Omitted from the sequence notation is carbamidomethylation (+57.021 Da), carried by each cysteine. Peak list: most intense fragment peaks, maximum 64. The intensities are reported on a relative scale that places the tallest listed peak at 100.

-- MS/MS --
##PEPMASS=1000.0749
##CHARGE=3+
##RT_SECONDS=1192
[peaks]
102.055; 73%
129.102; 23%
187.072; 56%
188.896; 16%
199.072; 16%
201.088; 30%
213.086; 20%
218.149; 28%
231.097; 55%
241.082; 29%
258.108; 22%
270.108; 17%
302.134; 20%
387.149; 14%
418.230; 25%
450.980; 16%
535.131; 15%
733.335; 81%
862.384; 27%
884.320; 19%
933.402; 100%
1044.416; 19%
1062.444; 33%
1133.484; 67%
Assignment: EGSSEKEEGEQEEGETEAEAEGEEAEAK with an M+1 precursor (0.90)
Elemental formula: C117H181N31O61
Bonds covered: 8 of 27
Organism: Homo sapiens
Peaks accounted for: a1 (102.055); y1-H2O (129.102); b2 (187.072); int. EA (201.088); int. ET-H2O (213.086); y2 (218.149); int. ET (231.097); int. EQ (258.108); int. TEA (302.134); int. EQE (387.149); y4 (418.230); y7 (733.335); y8 (862.384); y9 (933.402); b10-H2O (1044.416); y10 (1062.444); y11 (1133.484)

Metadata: The sample was sourced from Homo sapiens. The sample: run type: fraction series; material: post-mortem brain tissue; clinical group: dementia; fraction: ERLIC fraction 20. Enzyme: trypsin. The method of fragmentation was HCD.